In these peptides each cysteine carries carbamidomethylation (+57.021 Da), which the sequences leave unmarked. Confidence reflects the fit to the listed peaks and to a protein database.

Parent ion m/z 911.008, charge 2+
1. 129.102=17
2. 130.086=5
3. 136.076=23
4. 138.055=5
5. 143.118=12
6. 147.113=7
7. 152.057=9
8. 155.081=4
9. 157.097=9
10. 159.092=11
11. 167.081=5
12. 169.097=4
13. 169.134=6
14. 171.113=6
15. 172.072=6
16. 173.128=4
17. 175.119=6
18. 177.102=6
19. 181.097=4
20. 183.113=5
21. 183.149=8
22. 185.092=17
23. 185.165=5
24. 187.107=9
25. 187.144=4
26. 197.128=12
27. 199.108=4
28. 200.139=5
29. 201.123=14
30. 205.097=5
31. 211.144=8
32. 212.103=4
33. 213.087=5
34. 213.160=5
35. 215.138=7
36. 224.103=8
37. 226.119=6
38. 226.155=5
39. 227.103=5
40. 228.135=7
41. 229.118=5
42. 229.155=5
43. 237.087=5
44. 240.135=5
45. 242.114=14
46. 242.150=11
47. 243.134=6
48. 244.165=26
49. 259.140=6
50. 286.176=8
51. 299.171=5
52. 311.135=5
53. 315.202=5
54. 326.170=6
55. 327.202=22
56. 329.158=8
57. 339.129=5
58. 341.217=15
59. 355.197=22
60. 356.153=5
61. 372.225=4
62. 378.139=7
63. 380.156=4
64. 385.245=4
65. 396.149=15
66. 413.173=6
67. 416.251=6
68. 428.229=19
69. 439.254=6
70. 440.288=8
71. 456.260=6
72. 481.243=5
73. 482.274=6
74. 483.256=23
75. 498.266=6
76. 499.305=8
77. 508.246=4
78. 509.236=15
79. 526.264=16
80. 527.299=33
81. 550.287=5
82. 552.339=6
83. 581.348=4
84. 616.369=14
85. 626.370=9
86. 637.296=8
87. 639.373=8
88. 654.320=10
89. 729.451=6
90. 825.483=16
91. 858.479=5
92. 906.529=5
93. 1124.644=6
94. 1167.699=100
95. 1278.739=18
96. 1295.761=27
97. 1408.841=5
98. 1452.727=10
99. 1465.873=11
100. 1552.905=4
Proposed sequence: GNPSGIQPDLLISLTAPK
Probability correct: 0.98
Modifications: none
Molecular formula: C81H137N21O26
Bond coverage: 12 of 17
Protein match: NAD(P)H-hydrate epimerase (Naxe, Q8K4Z3)
Location: 222-239
Measured neutral mass: 1820.001 Da
Stretches of unproven order: G1-N2, P8-L11, S13-L14
Peak identities: 129.102 is y1-H2O; 130.086 is y1-NH3; 147.113 is y1; 172.072 is b2; 224.103 is internal PSG-H2O; 226.155 is y2-H2O; 242.114 is internal PSG; 244.165 is y2; 286.176 is internal LTA; 299.171 is internal GIQ; 315.202 is y3; 326.170 is internal PDL; 339.129 is b4-NH3; 355.197 is internal PSGI; 356.153 is b4; 396.149 is b5-NH3; 413.173 is b5; 416.251 is y4; 439.254 is internal PDLL; 483.256 is internal PSGIQ; 498.266 is a6; 508.246 is b6-H2O; 509.236 is b6-NH3; 526.264 is b6; 552.339 is internal PDLLI; 616.369 is y6; 637.296 is b7-NH3; 639.373 is y12-H2O++; 654.320 is b7; 729.451 is y7; 825.483 is y16++; 1167.699 is y11; 1278.739 is y12-NH3; 1295.761 is y12; 1408.841 is y13; 1465.873 is y14; 1552.905 is y15

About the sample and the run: Species of origin: Mus musculus. Digestion enzyme: trypsin. The experiment used timsTOF as its mass spectrometer. These are deconvoluted peaks, so an ion of higher charge, the precursor included, can appear at its 1+ m/z.